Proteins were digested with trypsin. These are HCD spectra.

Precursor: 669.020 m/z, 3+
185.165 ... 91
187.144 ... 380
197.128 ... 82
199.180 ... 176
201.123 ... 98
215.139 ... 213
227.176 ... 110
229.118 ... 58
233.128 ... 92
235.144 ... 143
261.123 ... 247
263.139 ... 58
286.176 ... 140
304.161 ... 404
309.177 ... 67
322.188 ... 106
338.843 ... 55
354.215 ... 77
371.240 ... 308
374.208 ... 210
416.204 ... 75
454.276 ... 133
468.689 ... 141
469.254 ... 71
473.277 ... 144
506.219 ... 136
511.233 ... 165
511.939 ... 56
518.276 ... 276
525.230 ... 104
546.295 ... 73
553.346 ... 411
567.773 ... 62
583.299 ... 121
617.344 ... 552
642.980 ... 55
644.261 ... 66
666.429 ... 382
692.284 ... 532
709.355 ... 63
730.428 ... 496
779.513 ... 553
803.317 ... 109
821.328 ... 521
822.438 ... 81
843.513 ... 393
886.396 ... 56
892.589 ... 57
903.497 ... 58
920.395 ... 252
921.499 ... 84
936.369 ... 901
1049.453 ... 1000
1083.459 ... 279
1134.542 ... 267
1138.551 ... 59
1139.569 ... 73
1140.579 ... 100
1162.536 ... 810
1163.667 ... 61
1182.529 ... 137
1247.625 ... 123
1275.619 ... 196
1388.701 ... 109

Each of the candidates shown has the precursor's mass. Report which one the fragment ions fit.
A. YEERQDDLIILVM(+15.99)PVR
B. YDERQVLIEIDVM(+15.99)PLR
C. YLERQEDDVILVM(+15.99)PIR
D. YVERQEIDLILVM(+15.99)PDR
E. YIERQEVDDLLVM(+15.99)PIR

Option A. Ion types: b and y; matched: 14 for A, 1 for B, 3 for C, 2 for D and 1 for E.

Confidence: 99%
Ion assignments: 197.128 (internal PV); 199.180 (internal LI-CO); 201.123 (internal DL-CO); 227.176 (internal LI); 229.118 (internal DL); 309.177 (y5^2); 354.215 (y3-NH3); 371.240 (y3); 454.276 (y4-CH4SO); 468.689 (b7^2); 473.277 (internal ILVM(+15.99)); 518.276 (y4); 525.230 (b8^2); 553.346 (y5-CH4SO); 617.344 (y5); 666.429 (y6-CH4SO); 730.428 (y6); 779.513 (y7-CH4SO); 843.513 (y7); 921.499 (y15^2); 936.369 (b7); 1049.453 (b8); 1134.542 (a9); 1162.536 (b9); 1247.625 (a10); 1275.619 (b10); 1388.701 (b11)